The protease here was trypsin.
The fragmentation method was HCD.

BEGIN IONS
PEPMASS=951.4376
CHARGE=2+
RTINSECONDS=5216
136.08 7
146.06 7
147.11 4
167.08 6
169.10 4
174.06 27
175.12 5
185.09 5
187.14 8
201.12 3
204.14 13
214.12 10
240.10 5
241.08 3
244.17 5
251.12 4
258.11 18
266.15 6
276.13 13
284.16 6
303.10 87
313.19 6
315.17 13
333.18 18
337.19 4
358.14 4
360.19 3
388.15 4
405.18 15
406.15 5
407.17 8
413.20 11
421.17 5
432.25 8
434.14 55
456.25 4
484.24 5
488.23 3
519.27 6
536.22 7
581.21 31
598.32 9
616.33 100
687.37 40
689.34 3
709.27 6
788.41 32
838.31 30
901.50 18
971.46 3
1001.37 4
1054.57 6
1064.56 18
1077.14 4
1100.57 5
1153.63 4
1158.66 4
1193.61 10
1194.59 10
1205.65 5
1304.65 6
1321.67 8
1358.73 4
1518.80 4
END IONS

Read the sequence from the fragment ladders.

The precursor m/z of 951.4376 at charge 2+ translates to a neutral mass of 1900.861 Da.

y fragments, read from the C-terminus, starting with one water and one proton (19.018):
y1 147.11: +128.09 = K
y2 204.14: +57.03 = G
y3 333.18: +129.04 = E
y4 432.25: +99.07 = V
y5 519.27: +87.02 = S
y6 616.33: +97.06 = P
y7 687.37: +71.04 = A
y8 788.41: +101.04 = T
y9 901.50: +113.09 = L/I
y10 1064.56: +163.06 = Y
y11 1193.61: +129.05 = E
y12 1321.67: +128.06 = Q
Delta mass, final y ion to intact peptide (MH+): 580.20 = residues not identified by this step

b ladder (N-terminus first), start = proton (1.007):
b1 174.06: +173.05 = M with the terminal +42.01
b2 303.10: +129.04 = E
b3 434.14: +131.04 = M
b4 581.21: +147.07 = F
b5 709.27: +128.06 = Q
b6 838.31: +129.04 = E
b7 1001.37: +163.06 = Y

The matching peptide is [+42.0106]-MEMFQEYLTAPSVEGK; 1900.859 Da is its calculated mass. The mass differences alone cannot distinguish L from I.

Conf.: near certain, 99%
Explained peaks: 136.08 = immonium Y, 146.06 = a1+, 147.11 = y1+, 167.08 = int(PS-H2O), 169.10 = int(AP), 174.06 = b1+, 185.09 = int(PS), 204.14 = y2+, 240.10 = int(QE-H2O), 258.11 = int(QE), 266.15 = int(PSV-H2O), 276.13 = int(FQ), 284.16 = int(PSV), 303.10 = b2+, 315.17 = y3-H2O+, 333.18 = y3+, 405.18 = int(FQE), 406.15 = a3+, 407.17 = int(MFQ), 413.20 = int(PSVE), 421.17 = int(QEY), 432.25 = y4+, 434.14 = b3+, 519.27 = y5+, 536.22 = int(EMFQ), 581.21 = b4+, 598.32 = y6-H2O+, 616.33 = y6+, 687.37 = y7+, 709.27 = b5+, 788.41 = y8+, 838.31 = b6+, 901.50 = y9+, 1001.37 = b7+, 1064.56 = y10+, 1193.61 = y11+, 1304.65 = y12-NH3+, 1321.67 = y12+